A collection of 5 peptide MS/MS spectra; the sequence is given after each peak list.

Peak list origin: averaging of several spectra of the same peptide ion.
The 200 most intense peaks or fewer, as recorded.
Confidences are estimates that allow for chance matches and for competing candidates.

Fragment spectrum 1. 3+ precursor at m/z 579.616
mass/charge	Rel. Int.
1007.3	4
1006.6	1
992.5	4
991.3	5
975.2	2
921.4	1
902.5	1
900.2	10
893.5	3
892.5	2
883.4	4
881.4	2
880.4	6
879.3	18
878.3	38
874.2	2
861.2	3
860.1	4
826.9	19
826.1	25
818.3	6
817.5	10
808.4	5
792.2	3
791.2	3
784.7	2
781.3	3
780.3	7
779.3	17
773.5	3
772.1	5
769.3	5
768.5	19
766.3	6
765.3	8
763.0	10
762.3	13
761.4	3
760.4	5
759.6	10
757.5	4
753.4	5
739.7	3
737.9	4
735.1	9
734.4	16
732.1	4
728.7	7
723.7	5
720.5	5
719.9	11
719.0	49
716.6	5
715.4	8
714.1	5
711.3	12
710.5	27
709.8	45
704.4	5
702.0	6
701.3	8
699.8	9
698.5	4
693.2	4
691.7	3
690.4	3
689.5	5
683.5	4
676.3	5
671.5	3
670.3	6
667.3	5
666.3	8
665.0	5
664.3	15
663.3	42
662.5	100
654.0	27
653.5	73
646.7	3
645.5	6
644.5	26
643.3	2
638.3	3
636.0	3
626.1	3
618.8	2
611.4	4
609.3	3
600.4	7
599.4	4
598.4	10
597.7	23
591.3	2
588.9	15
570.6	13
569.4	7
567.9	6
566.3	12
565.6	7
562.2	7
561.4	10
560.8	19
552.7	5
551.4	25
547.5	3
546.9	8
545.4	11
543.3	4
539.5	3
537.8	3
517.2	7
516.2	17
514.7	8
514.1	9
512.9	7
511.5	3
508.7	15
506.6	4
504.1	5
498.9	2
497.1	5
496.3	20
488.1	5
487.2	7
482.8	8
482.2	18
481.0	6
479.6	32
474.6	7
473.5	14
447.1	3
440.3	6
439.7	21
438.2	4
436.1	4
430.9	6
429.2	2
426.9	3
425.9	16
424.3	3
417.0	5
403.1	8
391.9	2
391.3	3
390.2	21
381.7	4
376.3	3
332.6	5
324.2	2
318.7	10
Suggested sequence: EAMVYANVIGC[+57.0215]DLGPK
Probability correct: 0.90
Theoretical neutral mass: 1735.8273 Da; Protein: Arsenical pump membrane protein (arsB, P0AB93)
Fragment matches:
b12^2+	662.5
b13^2+	719.0
b13-18^2+	709.8
b8	878.3
y9^2+	479.6
y12^2+	654.0
b8^2+	439.7
b9^2+	496.3
b8 iso1	879.3
b7	779.3
b7-17	762.3
b7 iso1	780.3

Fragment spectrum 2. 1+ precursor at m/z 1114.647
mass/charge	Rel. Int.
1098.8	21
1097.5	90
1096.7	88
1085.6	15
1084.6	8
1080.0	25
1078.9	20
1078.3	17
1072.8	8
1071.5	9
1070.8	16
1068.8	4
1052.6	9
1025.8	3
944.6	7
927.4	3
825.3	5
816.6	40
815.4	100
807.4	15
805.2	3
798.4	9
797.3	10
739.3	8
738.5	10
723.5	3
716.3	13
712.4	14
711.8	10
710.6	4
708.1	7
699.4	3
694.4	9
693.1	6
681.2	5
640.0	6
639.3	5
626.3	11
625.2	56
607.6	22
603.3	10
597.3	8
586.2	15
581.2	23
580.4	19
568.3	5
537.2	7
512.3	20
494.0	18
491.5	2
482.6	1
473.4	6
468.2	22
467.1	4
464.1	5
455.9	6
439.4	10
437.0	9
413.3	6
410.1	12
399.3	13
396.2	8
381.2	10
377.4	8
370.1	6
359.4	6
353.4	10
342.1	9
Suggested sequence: GIEVLLLSDR
Probability correct: 0.99
Theoretical neutral mass: 1113.6394 Da; Protein: Chaperone protein HtpG (htpG, P0A6Z3)
Fragment matches:
y7	815.4
p-17	1097.5
p-18	1096.7
b6	625.2
y7 iso1	816.6
b5	512.3
b8-18	807.4
y6	716.3
b6 iso1	626.3
b7	738.5
y5	603.3
y7-18 or a8	797.3

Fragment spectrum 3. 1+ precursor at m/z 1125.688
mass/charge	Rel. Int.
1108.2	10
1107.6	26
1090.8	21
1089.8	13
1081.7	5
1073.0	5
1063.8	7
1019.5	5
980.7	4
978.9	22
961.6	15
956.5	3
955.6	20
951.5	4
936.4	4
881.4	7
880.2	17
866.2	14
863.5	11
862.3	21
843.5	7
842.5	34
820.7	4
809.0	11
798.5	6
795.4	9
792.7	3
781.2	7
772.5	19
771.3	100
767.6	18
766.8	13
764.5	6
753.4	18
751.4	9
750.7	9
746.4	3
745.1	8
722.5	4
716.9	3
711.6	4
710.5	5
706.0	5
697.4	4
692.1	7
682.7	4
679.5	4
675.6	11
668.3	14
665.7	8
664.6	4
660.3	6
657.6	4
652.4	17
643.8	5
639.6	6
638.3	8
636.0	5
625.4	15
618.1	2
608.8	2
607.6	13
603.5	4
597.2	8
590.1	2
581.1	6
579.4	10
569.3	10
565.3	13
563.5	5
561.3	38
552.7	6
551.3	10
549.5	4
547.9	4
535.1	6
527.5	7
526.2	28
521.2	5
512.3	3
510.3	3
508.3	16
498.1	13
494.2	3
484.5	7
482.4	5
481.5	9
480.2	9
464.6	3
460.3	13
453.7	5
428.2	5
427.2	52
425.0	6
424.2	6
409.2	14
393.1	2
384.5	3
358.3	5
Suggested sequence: GLLAPITDVVK
Probability correct: 0.99
Theoretical neutral mass: 1124.6805 Da; Protein: Peptidase E (pepE, P0A7C6)
Fragment matches:
y7	771.3
y5	561.3
y8	842.5
p-18	1107.6
y9	955.6
y7-18 or a8	753.4
b10-18	961.6
y4	460.3
b6	565.3
y8 iso1	843.5
y9 iso1	956.5

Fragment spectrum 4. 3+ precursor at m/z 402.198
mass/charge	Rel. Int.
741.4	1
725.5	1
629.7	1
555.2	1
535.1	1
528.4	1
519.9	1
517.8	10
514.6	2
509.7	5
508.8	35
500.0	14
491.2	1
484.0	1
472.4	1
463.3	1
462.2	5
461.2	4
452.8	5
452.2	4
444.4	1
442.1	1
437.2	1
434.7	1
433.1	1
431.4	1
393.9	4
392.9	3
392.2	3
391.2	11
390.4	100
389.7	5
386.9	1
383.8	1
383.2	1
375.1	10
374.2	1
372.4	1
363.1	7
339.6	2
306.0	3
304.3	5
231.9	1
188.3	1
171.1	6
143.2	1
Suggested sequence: AVIESENSAER
Probability correct: 0.99
Theoretical neutral mass: 1203.5731 Da; Protein: Small ribosomal subunit protein bS1 (rpsA, P0AG67)
Fragment matches:
y9-18^2+	508.8
b5	500.0
y3	375.1
y9^2+	517.8
b7-18^2+	363.1
b2	171.1
y2	304.3
y4	462.2
y8-18^2+	452.2
y8^2+	461.2
y4 iso1	463.3

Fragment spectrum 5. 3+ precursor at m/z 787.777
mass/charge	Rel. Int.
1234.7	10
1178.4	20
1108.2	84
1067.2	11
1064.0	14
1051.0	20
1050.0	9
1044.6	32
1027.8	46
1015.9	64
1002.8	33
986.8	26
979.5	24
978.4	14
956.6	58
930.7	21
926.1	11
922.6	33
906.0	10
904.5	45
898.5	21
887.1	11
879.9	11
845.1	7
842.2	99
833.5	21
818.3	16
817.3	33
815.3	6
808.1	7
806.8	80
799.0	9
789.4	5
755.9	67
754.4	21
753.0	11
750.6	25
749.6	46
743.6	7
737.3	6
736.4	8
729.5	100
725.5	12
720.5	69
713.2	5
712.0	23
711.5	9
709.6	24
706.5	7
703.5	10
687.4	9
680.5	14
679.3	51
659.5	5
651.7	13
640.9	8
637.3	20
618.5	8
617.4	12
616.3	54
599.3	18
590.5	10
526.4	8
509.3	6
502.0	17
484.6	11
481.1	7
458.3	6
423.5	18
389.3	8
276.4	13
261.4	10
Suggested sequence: AFLYALATAGQAGVANLLNLIEK
Probability correct: 0.99
Theoretical neutral mass: 2360.3104 Da; Protein: L-lactate dehydrogenase (lldD, P33232)
Fragment matches:
y6	729.5
y17^2+	842.2
b22^2+	1108.2
y16^2+	806.8
y14^2+	720.5
y15^2+	755.9
y20^2+	1015.9
y8	956.6
y5	616.3
b6	679.3
y9	1027.8
b9-18	904.5
b9	922.6
b17^2+	817.3
b10	979.5
y18^2+	898.5
b19^2+	930.7
y5-17	599.3
y2	276.4
y5 iso1	617.4
b15^2+	703.5
y6-18 or y14-18^2+	711.5
y3	389.3
b17-18^2+	808.1

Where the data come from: Source organism: Escherichia coli. The peptide ions were fragmented by CID. Fragments were measured at unit resolution, so match them within 0.5 m/z.